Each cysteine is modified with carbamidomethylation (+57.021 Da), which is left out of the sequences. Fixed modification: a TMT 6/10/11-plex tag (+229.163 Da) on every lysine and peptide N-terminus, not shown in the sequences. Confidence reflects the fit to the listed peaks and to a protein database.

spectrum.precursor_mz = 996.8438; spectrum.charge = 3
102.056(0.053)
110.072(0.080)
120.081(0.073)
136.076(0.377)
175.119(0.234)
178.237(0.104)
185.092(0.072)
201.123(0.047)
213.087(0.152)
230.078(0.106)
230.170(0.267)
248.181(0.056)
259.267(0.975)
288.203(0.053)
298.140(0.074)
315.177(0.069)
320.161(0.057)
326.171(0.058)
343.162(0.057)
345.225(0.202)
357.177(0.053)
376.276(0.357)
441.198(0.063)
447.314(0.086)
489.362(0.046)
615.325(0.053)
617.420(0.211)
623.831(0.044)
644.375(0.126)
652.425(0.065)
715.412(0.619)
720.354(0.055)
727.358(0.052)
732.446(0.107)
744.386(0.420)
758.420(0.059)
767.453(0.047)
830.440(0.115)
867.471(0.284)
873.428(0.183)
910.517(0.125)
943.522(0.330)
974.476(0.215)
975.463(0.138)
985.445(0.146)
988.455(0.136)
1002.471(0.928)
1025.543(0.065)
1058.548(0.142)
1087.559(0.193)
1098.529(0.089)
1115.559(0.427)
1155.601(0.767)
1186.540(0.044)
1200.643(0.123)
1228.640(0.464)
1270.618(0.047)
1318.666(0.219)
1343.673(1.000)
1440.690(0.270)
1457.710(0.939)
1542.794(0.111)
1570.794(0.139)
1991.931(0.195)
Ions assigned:
- y1 +R, 175.119
- y2 +I, 288.203
- y3 +G, 345.225
- y6 +GIE, 644.375
- y7 +A, 715.412
- y8 +D, 830.440
- y9 +I, 943.522
- y10 +D, 1058.548
- y11 +P, 1155.601
- y12 +Y, 1318.666
- b4, 744.386
- b5 +E, 873.428
- b6 +E, 1002.471
- b7 +I, 1115.559
- b8 +L, 1228.640
- b9 +N[Deamidated], 1343.673
- b10 +N, 1457.710
- b11 +L, 1570.794
- b4-NH3, 727.358
- b6-NH3, 985.445
- b7-NH3, 1098.529
- b10-NH3, 1440.690
- b10-H2O²⁺, 720.354
- a6, 974.476
- a7, 1087.559
- a8, 1200.643
- a11, 1542.794
- internal PD-CO, 185.092
- internal PD, 213.087
- internal N[Deamidated]N, 230.078
- internal PDI, 326.171
- internal LN[Deamidated]N, 343.162
- internal IDAG, 357.177
- internal PDID, 441.198
- E immonium, 102.056
- Y immonium, 136.076
- intact tag, 230.170
Match: NREDEEILN[Deamidated]NLVYPDIDAGIEGIR at M+1, 65%; NREDEEILNN[Deamidated]LVYPDIDAGIEGIR at M+1, 25%
From protein: Uncharacterized oxidoreductase YfiI (yfiI, P94437)
Protein positions: 351-374

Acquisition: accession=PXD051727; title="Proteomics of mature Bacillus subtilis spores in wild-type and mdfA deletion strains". Sample: Bacillus subtilis PY79. Protease: trypsin. These spectra were measured on Orbitrap Fusion.